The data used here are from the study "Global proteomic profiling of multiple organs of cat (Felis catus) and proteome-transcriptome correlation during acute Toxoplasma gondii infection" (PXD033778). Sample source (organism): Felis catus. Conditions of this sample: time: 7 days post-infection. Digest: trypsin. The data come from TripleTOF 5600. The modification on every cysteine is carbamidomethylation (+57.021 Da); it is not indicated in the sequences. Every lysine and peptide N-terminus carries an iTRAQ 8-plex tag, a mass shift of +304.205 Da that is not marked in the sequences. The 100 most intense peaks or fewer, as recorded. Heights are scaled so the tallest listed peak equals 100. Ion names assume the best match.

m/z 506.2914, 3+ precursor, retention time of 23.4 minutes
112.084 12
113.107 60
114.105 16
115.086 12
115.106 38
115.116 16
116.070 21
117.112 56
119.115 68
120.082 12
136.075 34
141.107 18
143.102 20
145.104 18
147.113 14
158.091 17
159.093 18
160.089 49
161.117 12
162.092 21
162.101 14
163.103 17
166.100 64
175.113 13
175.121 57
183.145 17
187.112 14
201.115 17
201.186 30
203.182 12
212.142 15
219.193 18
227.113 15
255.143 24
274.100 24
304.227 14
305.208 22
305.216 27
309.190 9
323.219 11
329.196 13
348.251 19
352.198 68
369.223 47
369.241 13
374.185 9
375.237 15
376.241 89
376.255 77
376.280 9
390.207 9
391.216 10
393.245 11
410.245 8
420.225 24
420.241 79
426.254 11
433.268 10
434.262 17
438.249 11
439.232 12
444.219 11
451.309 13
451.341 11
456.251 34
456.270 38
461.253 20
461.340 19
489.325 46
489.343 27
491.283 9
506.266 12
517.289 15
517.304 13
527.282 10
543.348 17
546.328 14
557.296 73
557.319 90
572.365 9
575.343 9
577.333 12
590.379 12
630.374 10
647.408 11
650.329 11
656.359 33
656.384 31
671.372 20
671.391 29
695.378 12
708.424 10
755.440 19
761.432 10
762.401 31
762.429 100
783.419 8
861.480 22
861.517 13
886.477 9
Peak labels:
  113.107 reporter ion
  114.105 reporter ion
  115.106 reporter ion
  115.116 reporter ion
  117.112 reporter ion
  119.115 reporter ion
  158.091 y1-NH3
  175.121 y1
  255.143 y2-NH3
  274.100 int. TGD
  348.251 a1
  352.198 y3-NH3
  369.223 y3
  376.255 b1
  438.249 y4-H2O
  439.232 y4-NH3
  456.251 y4
  461.340 a2
  489.325 b2
  557.296 y5
  572.365 b3-H2O
  590.379 b3
  647.408 b4
  656.384 y6
  755.440 y7
  762.429 b5
Candidate: ALTGDVVTSPPR
Reliability: 99%
Elemental formula: C59[13C]7H113N18[15N]O21 | Monoisotopic mass: 1515.8564 Da | Cleavages seen: 10 of 11 | Taxon: Felis catus | Measured neutral mass: 1515.852 Da | Stretches of unproven order: none